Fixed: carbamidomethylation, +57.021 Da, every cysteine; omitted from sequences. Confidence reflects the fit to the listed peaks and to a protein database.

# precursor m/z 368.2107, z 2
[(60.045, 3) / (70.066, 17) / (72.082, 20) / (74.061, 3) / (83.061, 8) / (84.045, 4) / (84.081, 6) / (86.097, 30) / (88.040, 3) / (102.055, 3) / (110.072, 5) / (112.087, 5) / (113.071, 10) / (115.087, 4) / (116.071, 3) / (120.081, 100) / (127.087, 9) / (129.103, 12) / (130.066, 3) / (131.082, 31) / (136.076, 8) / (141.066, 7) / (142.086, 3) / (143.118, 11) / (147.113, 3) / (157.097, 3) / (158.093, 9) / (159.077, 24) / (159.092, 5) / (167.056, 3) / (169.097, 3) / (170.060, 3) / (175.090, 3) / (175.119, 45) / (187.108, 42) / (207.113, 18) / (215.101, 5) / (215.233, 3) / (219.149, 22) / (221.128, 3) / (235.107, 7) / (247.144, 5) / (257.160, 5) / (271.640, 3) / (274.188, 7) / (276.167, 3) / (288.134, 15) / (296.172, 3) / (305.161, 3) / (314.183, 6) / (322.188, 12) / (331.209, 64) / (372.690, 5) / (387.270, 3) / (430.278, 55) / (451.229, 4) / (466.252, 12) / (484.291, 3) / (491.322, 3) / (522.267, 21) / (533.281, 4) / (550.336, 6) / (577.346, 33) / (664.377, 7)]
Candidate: ASFVGVR (very high, 99%)
Modified residues: none
Precursor error: -0.9 ppm
Bond coverage: 6 of 6
Measured neutral mass: 734.407 Da
Order not shown by the fragments: none
Labelled peaks:
[(60.045, 3) <immonium S> / (70.066, 17) <?> / (72.082, 20) <immonium V> / (74.061, 3) <?> / (83.061, 8) <?> / (84.045, 4) <?> / (84.081, 6) <?> / (86.097, 30) <?> / (88.040, 3) <?> / (102.055, 3) <?> / (110.072, 5) <?> / (112.087, 5) <immonium R-17> / (113.071, 10) <?> / (115.087, 4) <?> / (116.071, 3) <?> / (120.081, 100) <immonium F> / (127.087, 9) <?> / (129.103, 12) <internal VG-28> / (130.066, 3) <?> / (131.082, 31) <a2> / (136.076, 8) <?> / (141.066, 7) <b2-18> / (142.086, 3) <?> / (143.118, 11) <?> / (147.113, 3) <?> / (157.097, 3) <internal VG> / (158.093, 9) <y1-17> / (159.077, 24) <b2> / (159.092, 5) <?> / (167.056, 3) <?> / (169.097, 3) <?> / (170.060, 3) <?> / (175.090, 3) <?> / (175.119, 45) <y1> / (187.108, 42) <?> / (207.113, 18) <internal SF-28> / (215.101, 5) <?> / (215.233, 3) <?> / (219.149, 22) <internal FV-28> / (221.128, 3) <?> / (235.107, 7) <internal SF> / (247.144, 5) <internal FV> / (257.160, 5) <y2-17> / (271.640, 3) <?> / (274.188, 7) <y2> / (276.167, 3) <?> / (288.134, 15) <b3-18> / (296.172, 3) <?> / (305.161, 3) <?> / (314.183, 6) <y3-17> / (322.188, 12) <?> / (331.209, 64) <y3> / (372.690, 5) <?> / (387.270, 3) <?> / (430.278, 55) <y4> / (451.229, 4) <?> / (466.252, 12) <?> / (484.291, 3) <?> / (491.322, 3) <?> / (522.267, 21) <?> / (533.281, 4) <?> / (550.336, 6) <?> / (577.346, 33) <y5> / (664.377, 7) <y6>]

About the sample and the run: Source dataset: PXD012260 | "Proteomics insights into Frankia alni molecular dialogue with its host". Biological source: Frankia alni ACN14a. Digestion was done with trypsin. Note that the instrument was Q Exactive.